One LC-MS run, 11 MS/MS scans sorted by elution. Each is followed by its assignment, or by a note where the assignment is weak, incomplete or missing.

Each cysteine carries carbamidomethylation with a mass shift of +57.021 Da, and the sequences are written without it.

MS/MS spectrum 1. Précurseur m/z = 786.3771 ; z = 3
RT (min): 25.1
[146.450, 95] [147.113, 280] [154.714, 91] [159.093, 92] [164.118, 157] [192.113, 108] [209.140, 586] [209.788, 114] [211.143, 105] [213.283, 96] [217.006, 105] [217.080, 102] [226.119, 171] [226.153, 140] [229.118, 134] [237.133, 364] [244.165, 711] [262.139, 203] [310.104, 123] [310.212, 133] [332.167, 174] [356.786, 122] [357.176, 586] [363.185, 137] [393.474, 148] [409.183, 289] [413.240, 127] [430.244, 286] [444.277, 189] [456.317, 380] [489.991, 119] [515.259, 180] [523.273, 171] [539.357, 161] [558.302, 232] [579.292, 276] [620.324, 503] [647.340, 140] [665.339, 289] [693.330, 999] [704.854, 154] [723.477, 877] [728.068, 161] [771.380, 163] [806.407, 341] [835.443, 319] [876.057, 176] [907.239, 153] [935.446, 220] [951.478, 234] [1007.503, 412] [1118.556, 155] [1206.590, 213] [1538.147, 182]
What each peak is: {"y1 +K": 147.113, "y2 +D": 262.139, "y3 +T": 363.185, "y6 +GTV": 620.324, "y8 +SK": 835.443, "y10 +GN(deam)": 1007.503, "y12 +AQ": 1206.590, "b2 +HV": 237.133, "b4 +GD": 409.183, "b6 +LG": 579.292, "b7 +N": 693.330, "b8 +I": 806.407, "b9 +E": 935.446, "a2": 209.140, "a7": 665.339, "NIE internal": 357.176}
Peptide: HVGDLGNIETDAQGN(deam)SKGTVTDK
Posterior probability: 90%
Close rivals: -
Theoretical neutral mass: 2356.1143 Da | Error: -2.0 ppm | Backbone bonds with an ion: 13 of 22

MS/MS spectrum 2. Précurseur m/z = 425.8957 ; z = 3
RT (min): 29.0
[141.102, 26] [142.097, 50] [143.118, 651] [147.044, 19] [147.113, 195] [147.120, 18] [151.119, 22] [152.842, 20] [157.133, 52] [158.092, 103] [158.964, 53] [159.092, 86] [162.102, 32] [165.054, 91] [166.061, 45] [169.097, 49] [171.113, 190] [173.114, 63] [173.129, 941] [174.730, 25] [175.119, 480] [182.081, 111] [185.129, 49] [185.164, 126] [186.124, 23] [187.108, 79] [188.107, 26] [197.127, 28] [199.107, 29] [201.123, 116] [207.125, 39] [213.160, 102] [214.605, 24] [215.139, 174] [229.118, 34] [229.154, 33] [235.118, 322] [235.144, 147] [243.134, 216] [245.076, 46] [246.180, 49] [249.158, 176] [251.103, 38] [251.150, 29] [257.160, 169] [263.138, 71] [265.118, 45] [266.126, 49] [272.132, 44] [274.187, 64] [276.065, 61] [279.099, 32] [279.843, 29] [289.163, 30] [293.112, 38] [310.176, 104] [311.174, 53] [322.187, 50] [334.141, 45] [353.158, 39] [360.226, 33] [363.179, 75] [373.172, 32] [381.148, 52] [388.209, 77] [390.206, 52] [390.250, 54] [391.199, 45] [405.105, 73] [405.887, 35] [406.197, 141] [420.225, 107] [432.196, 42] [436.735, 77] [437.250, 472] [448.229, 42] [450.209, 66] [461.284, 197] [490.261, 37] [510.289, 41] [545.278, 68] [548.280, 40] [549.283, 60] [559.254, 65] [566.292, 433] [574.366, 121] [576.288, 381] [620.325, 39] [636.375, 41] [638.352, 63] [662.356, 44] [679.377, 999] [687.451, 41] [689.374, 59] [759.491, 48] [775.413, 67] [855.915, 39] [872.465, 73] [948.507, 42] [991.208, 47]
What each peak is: {"y1 +R": 175.119, "y3 +SK": 390.250, "y4 +A": 461.284, "y5 +I": 574.366, "y6 +I": 687.451, "b2 +CD": 276.065, "b3 +E": 405.105, "y1-NH3": 158.092, "precursor-NH3+++": 420.225}
Peptide: CDEIAIIASKR
Posterior probability: 80%
Close rivals: anything else - 20%

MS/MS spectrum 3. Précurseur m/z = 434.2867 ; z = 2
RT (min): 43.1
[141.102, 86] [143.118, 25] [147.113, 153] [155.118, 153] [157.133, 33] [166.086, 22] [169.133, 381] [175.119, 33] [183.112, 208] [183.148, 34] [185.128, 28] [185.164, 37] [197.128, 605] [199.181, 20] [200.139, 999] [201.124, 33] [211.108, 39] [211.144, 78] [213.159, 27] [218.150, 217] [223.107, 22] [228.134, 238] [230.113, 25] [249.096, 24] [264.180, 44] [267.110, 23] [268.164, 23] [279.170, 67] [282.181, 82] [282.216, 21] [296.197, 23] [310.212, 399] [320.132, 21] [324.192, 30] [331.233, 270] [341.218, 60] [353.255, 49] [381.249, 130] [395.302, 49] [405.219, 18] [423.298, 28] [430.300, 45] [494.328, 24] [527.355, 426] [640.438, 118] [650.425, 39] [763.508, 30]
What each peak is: {"y1 +K": 147.113, "y2 +A": 218.150, "y3 +I": 331.233, "y4 +V": 430.300, "y5 +P": 527.355, "y5++": 264.180, "y6 +I": 640.438, "b2 +NL": 228.134, "b3 +I": 341.218, "b6 +PVI": 650.425, "y2-NH3": 201.124, "b2-NH3": 211.108, "b3-NH3": 324.192, "a2": 200.139, "IA-CO internal": 157.133, "PV-CO internal": 169.133, "IP-CO internal": 183.148, "IA internal": 185.128, "VI-CO internal": 185.164, "PV internal": 197.128, "IP internal": 211.144, "VI internal": 213.159, "IPV internal": 310.212, "PVIA internal": 381.249, "LIPV internal": 423.298}
Peptide: NLIPVIAK
Posterior probability: 99%
Close rivals: -
Theoretical neutral mass: 866.5589 Da | Error: -0.1 ppm | Backbone bonds with an ion: 6 of 7 | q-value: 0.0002

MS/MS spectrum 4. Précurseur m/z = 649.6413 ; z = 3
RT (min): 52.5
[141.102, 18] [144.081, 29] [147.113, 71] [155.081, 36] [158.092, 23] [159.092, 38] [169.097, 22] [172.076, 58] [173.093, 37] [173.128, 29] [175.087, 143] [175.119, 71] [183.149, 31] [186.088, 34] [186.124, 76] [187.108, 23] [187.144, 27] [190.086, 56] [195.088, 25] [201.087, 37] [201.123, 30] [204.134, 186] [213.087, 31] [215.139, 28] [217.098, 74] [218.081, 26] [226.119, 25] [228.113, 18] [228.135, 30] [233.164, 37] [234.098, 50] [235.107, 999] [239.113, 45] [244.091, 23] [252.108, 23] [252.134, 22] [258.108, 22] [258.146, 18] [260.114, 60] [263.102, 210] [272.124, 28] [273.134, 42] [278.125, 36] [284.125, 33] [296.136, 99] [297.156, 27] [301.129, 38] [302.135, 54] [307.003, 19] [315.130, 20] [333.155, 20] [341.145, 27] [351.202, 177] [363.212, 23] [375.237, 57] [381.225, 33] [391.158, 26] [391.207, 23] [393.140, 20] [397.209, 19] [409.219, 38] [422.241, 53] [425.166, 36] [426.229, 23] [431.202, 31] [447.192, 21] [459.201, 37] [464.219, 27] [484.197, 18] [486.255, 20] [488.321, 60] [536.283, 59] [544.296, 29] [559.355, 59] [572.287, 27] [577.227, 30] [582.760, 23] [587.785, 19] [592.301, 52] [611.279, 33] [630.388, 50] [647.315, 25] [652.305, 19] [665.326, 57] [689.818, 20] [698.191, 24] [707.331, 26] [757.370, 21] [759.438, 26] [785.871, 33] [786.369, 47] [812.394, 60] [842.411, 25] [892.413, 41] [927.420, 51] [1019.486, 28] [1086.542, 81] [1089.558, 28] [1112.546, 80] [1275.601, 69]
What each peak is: {"y1 +K": 147.113, "y2 +G": 204.134, "y3 +F": 351.202, "y4 +A": 422.241, "y5 +N": 536.283, "y6 +E": 665.326, "y7 +F": 812.394, "y8 +D": 927.420, "y8++": 464.219, "y10 +GK": 1112.546, "y11 +Y": 1275.601, "y14++ +GTH": 785.871, "y15++ +L": 842.411, "b2 +DF": 263.102, "b9": 1019.486, "y2-H2O": 186.124, "y2-NH3": 187.108, "y6-H2O": 647.315, "a2": 235.107, "NA-CO internal": 158.092, "NA internal": 186.088, "TH internal": 239.113, "EN internal": 244.091, "HY-CO internal": 273.134, "GTH-H2O internal": 278.125, "GTH internal": 296.136, "HY internal": 301.129, "ENA internal": 315.130, "NAF internal": 333.155, "LGTH internal": 409.219, "GTHY internal": 459.201, "y14++ iso1": 786.369}
Peptide: DFLGTHYGKDFENAFGK picked at isotope +1
Posterior probability: 99%
Close rivals: -
Theoretical neutral mass: 1944.9006 Da | Backbone bonds with an ion: 12 of 16 | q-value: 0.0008

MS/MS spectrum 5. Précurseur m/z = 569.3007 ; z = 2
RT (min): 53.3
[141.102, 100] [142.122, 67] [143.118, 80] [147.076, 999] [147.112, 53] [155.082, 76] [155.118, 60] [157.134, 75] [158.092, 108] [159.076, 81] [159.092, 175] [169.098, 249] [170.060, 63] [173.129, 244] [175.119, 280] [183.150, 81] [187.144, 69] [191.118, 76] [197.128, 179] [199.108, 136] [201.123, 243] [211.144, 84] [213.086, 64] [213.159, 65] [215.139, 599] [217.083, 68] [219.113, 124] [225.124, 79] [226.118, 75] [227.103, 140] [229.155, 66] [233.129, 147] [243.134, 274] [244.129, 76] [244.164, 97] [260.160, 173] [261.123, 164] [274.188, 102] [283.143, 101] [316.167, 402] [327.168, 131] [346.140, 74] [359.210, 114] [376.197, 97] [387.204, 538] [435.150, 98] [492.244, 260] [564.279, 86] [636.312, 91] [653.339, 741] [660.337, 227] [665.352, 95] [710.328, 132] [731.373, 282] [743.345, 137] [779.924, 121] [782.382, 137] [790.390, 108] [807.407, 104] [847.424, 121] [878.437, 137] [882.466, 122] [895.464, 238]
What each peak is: {"y1 +Q": 147.076, "y2 +I": 260.160, "b2 +TD": 217.083, "b4 +KF": 492.244, "b6 +PA": 660.337, "b7 +F": 807.407, "b8 +A": 878.437, "y2-NH3": 243.134, "b3-H2O": 327.168, "b7-NH3": 790.390, "FPA internal": 316.167, "PAFA internal": 387.204}
Peptide: TDKFPAFAIQ
Posterior probability: 90%
Close rivals: -
Theoretical neutral mass: 1136.5866 Da | Error: +0.2 ppm | Backbone bonds with an ion: 6 of 9 | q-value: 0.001

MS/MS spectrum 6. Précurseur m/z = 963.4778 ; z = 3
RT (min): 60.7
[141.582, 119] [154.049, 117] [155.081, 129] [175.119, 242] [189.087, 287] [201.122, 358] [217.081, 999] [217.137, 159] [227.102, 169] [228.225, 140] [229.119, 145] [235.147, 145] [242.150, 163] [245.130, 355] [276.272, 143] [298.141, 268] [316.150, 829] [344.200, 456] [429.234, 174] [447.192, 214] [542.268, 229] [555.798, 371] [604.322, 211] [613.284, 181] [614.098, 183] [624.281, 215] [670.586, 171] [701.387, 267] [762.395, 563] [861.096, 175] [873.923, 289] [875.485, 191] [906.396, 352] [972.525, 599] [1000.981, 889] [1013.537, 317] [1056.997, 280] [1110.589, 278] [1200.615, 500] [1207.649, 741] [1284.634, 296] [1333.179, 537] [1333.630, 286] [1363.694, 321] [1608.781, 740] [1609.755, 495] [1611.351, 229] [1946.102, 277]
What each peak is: {"y1 +R": 175.119, "y7": 762.395, "y8 +L": 875.485, "y9 +P": 972.525, "y12 +GGN": 1200.615, "y13 +Y": 1363.694, "y16 +GST": 1608.781, "y20++": 1000.981, "b2 +SE": 217.081, "b3 +V": 316.150, "b4 +M": 447.192, "y8-H2O++": 429.234, "y21-NH3++": 1056.997, "b3-H2O": 298.141, "b5-H2O": 542.268, "a2": 189.087, "PG internal": 155.081, "SI internal": 201.122, "ML-CO internal": 217.137, "EP internal": 227.102, "EV internal": 229.119, "ML internal": 245.130, "VML internal": 344.200}
Peptide: SEVMLVVEPGTHGSTYGGNPLGCAVSIR picked at isotope +1
Posterior probability: 90%
Close rivals: -
Theoretical neutral mass: 2886.4004 Da | Backbone bonds with an ion: 11 of 27 | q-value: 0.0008

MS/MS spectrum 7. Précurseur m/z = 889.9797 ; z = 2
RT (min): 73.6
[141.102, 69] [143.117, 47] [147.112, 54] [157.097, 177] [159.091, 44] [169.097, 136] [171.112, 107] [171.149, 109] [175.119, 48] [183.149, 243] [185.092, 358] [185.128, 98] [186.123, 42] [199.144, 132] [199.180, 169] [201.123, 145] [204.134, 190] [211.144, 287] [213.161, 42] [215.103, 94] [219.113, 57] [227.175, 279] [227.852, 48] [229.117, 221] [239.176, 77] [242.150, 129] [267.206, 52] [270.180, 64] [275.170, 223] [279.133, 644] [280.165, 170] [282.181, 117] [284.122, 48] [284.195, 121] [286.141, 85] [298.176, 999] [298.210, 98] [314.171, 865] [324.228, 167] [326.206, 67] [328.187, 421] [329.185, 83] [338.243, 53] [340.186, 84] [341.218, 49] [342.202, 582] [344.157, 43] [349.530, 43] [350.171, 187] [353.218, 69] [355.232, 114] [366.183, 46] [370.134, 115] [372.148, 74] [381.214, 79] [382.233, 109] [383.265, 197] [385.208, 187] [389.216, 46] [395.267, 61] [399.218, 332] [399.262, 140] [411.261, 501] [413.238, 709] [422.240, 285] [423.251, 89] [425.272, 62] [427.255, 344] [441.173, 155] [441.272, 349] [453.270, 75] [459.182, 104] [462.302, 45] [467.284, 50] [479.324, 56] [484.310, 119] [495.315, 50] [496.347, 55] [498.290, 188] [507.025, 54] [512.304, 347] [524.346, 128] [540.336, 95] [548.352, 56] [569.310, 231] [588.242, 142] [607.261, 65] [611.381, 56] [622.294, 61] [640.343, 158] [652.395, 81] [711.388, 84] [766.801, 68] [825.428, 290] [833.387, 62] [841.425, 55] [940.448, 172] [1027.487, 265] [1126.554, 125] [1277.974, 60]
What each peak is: {"y1 +K": 147.112, "y2 +G": 204.134, "y3 +A": 275.170, "y4 +F": 422.240, "y5 +F": 569.310, "y6 +A": 640.343, "y7 +A": 711.388, "y9 +GG": 825.428, "y10 +N(deam)": 940.448, "y11 +S": 1027.487, "y12 +V": 1126.554, "b2 +SP": 185.092, "b3 +I": 298.176, "b4 +I": 411.261, "b5 +L": 524.346, "b6 +Q": 652.395, "y2-H2O": 186.123, "b3-H2O": 280.165, "a2": 157.097, "a3": 270.180, "a4": 383.265, "a5": 496.347, "PII internal": 324.228, "LQV internal": 341.218, "ILQ internal": 355.232, "AFF internal": 366.183}
Peptide: SPIILQVSN(deam)GGAAFFAGK picked at isotope +1
Posterior probability: 90%
Close rivals: -
Theoretical neutral mass: 1776.9410 Da | Backbone bonds with an ion: 15 of 17

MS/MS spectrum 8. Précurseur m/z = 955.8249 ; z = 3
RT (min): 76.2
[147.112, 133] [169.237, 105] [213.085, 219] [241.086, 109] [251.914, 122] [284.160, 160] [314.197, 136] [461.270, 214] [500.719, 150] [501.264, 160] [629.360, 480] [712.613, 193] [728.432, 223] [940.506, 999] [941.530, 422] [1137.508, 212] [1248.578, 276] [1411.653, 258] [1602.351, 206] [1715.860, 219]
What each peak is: {"y1 +K": 147.112, "y4 +SNL": 461.270, "y6 +PA": 629.360, "y7 +V": 728.432, "y9 +PD": 940.506, "b11": 1248.578, "DP internal": 213.085, "SVP internal": 284.160}
Peptide: SSQTDPEKN(deam)FIYLTISVPDVPASNLK picked at isotope +1
Posterior probability: 75%
Close rivals: SSQ(deam)TDPEKNFIYLTISVPDVPASNLK picked at isotope +1 - 15%

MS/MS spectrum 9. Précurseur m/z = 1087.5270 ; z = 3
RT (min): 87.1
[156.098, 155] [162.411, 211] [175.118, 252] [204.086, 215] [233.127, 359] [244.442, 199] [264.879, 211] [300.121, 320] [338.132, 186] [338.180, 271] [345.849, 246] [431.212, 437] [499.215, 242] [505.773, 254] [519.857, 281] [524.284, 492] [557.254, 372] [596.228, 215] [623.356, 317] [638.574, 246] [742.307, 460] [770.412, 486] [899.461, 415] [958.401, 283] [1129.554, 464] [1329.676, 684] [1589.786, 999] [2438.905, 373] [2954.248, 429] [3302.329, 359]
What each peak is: {"y1 +R": 175.118, "y2 +Y": 338.180, "y4 +SV": 524.284, "y5 +V": 623.356, "y6 +F": 770.412, "y7 +E": 899.461, "y9 +TE": 1129.554, "y11 +SL": 1329.676, "y13 +PY": 1589.786, "b4": 431.212, "b3-H2O": 300.121, "PGSGAE internal": 499.215}
Peptide: TSEIISGIPGSGAEQDGAPYSLTEEFVSVYR picked at isotope +1
Posterior probability: 90%
Close rivals: -
Theoretical neutral mass: 3258.5568 Da | Backbone bonds with an ion: 10 of 30 | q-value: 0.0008

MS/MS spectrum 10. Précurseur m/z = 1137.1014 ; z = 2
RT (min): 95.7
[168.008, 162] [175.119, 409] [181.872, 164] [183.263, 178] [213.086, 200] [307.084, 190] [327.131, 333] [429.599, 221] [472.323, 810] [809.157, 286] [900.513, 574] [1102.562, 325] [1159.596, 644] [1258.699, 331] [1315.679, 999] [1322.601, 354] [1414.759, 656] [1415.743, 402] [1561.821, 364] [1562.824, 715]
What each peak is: {"y1 +R": 175.119, "y4 +ALL": 472.323, "y8": 900.513, "y10 +SD": 1102.562, "y11 +G": 1159.596, "y13 +GV": 1315.679, "y14 +V": 1414.759, "y15 +F": 1561.821, "PD internal": 213.086, "PDN internal": 327.131, "y15 iso1": 1562.824}
Peptide: ALSPDNLFVGVGSDEAIDALLR picked at isotope +1
Posterior probability: 90%
Close rivals: -
Theoretical neutral mass: 2271.1747 Da | Backbone bonds with an ion: 8 of 21 | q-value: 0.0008

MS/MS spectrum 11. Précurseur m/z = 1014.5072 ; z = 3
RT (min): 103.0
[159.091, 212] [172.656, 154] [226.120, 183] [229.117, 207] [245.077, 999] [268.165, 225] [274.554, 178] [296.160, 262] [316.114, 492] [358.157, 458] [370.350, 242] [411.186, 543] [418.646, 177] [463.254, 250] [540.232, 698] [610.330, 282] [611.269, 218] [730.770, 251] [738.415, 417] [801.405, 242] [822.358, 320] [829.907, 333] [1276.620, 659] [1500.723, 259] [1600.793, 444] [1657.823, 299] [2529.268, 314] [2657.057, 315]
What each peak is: {"y5": 463.254, "y6 +F": 610.330, "y7 +K": 738.415, "y11": 1276.620, "y15": 1600.793, "y16 +G": 1657.823, "b3-NH3": 296.160, "b4-NH3": 411.186, "b5-NH3": 540.232, "b6-NH3": 611.269, "GPA internal": 226.120, "ID internal": 229.117, "DE internal": 245.077, "DEA internal": 316.114, "imm(W)": 159.091}
Peptide: QAIDEAQTILWNGPAGVFEFDKFASGTK picked at isotope +1
Posterior probability: 55%
Close rivals: anything else - 45%

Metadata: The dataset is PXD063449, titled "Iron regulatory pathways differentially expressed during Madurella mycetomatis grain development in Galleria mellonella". The sample analysed here came from Madurella mycetomatis. The sample: strain: MM55; material: mycelia; treatment: iron limitation; time: 7 days; medium: iron-deplete yeast nitrogen base with glucose and glutamine, pH 6.5; extract: SDS lysate, FASP tryptic digest. For digestion, trypsin was used. Fragmentation: HCD; instrument: Q Exactive.